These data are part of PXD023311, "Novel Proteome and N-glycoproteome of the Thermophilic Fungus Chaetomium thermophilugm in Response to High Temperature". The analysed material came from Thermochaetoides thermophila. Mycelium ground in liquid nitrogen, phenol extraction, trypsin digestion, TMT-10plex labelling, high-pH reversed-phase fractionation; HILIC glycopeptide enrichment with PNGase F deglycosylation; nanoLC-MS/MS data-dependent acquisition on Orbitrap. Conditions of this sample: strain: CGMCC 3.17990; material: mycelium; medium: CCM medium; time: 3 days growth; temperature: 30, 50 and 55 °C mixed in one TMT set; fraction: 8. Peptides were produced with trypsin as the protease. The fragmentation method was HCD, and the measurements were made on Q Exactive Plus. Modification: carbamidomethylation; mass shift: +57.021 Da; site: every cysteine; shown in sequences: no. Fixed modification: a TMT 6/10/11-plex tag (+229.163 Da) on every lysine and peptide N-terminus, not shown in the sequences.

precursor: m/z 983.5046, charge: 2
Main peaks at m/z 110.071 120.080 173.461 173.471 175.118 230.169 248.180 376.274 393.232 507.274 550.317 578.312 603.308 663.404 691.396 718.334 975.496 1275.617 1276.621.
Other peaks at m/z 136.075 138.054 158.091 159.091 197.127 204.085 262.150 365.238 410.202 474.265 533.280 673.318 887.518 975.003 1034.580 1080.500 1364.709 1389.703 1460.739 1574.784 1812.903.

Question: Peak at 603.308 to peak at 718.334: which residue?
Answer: The observed gap, 115.026, agrees with the residue mass of aspartate (D), 115.027.

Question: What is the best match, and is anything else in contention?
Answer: YNAIPVFVDDELADR
Certainty: almost certain, 99%
Also possible: none

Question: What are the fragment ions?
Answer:
| m/z | ion |
|---|---|
| 175.118 | y1+ |
| 474.265 | y4+ |
| 603.308 | y5+ |
| 718.334 | y6+ |
| 1275.617 | y11+ |
| 393.232 | b1+ |
| 507.274 | b2+ |
| 578.312 | b3+ |
| 691.396 | b4+ |
| 887.518 | b6+ |
| 1034.580 | b7+ |
| 158.091 | y1-NH3+ |
| 365.238 | a1+ |
| 550.317 | a3+ |
| 663.404 | a4+ |
| 197.127 | internal PV |
| 673.318 | internal PVFVDD |
| 120.080 | immonium F |
| 136.075 | immonium Y |
| 230.169 | tag ion |